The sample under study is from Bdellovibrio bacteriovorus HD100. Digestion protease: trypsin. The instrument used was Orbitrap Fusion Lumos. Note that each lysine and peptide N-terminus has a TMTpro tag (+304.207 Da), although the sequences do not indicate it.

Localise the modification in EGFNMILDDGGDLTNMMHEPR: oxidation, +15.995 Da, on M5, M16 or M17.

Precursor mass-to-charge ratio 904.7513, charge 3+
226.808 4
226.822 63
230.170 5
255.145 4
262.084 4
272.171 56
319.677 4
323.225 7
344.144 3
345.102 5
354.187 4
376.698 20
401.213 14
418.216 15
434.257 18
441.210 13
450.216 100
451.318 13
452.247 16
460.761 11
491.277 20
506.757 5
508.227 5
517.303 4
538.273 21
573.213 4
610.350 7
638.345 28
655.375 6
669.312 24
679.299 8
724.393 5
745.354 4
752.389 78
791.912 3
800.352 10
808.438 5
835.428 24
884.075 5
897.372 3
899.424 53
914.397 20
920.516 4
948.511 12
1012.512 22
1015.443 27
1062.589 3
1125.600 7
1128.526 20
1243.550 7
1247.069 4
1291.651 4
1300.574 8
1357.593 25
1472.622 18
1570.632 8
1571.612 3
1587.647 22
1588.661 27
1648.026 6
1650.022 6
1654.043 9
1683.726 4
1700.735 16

It sits on M5: EGFNM[Oxidation]ILDDGGDLTNMMHEPR. When tested against b5 at 899.424, y8 at 1015.443 and y12 at 1357.593, the placement at M5 holds and the placement at M16 does not. M5, not M17, is consistent with b5 at 899.424, y8 at 1015.443 and y12 at 1357.593.

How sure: confident
Labelled peaks: 752.389 (b4); 272.171 (y2); 899.424 (b5); 638.345 (b3); 1015.443 (y8); 1588.661 (y14 isotope); 1357.593 (y12); 835.428 (b5-CH4SO); 669.312 (y5); 1587.647 (y14); 1012.512 (b6); 538.273 (y4); 1128.526 (y9); 491.277 (b2); 914.397 (y7); 1472.622 (y13); 434.257 (b1); 1700.735 (y15); 401.213 (y3); 948.511 (b6-CH4SO); 800.352 (y6); 1570.632 (y14-NH3); 1300.574 (y11); 679.299 (y12 2+); 610.350 (a3); 1125.600 (b7); 1243.550 (y10); 724.393 (a4); 345.102 (DDGG internal); 508.227 (y8 2+); 262.084 (NM[Oxidation] internal); 1291.651 (b9-CH4SO); 255.145 (y2-NH3); 897.372 (y7-NH3); 344.144 (LDD internal)